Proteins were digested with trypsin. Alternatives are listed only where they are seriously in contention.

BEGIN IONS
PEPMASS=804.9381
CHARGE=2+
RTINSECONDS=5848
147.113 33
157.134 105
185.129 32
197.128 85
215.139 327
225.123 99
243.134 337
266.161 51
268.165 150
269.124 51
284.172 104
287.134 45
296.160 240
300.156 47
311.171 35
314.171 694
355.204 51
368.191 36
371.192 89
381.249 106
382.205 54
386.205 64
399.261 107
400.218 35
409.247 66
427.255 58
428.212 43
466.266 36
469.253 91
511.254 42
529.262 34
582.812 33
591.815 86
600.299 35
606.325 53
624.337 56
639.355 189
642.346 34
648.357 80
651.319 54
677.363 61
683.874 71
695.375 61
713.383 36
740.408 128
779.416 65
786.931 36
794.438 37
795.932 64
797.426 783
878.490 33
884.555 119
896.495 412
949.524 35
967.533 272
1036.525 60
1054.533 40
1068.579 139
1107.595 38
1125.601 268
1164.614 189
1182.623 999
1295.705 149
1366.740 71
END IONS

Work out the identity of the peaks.
147.113 y1+ +K, 284.172 y2+ +H, 469.253 y4+ +NA, 639.355 y6+ +GL, 740.408 y7+ +T, 797.426 y8+ +G, 896.495 y9+ +V, 967.533 y10+ +A, 1068.579 y11+ +T, 1125.601 y12+ +G, 1182.623 y13+ +G, 591.815 y13++, 1295.705 y14+ +I, 648.357 y14++, 1366.740 y15+ +A, 683.874 y15++, 243.134 b2+ +EL, 314.171 b3+ +A, 427.255 b4+ +I, 642.346 b7+ +GGT, 713.383 b8+ +A, 266.161 y2-H2O+, 779.416 y8-H2O+, 878.490 y9-H2O+, 949.524 y10-H2O+, 1107.595 y12-H2O+, 1164.614 y13-H2O+, 582.812 y13-H2O++, 225.123 b2-H2O+, 296.160 b3-H2O+, 409.247 b4-H2O+, 466.266 b5-H2O+, 624.337 b7-H2O+, 695.375 b8-H2O+, 794.438 b9-H2O+, 215.139 a2+, 399.261 a4+, 795.932 precursor-H2O++, 157.134 internal LA-CO, 185.129 internal LA, 287.134 internal GGTA, 386.205 internal TGLN

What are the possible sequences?
ELAIGGTAVGTGLNAHK (99%)

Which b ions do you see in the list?
b2, b3, b4, b7 and b8.

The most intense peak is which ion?
What appears at m/z 1182.623 is y13+, namely the last 13 residues (GGTAVGTGLNAHK), charge 1+.

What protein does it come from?
Fumarate hydratase class II (fumC, O25883, Helicobacter pylori), residues 223 to 239.

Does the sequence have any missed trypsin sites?
Missed sites: 0.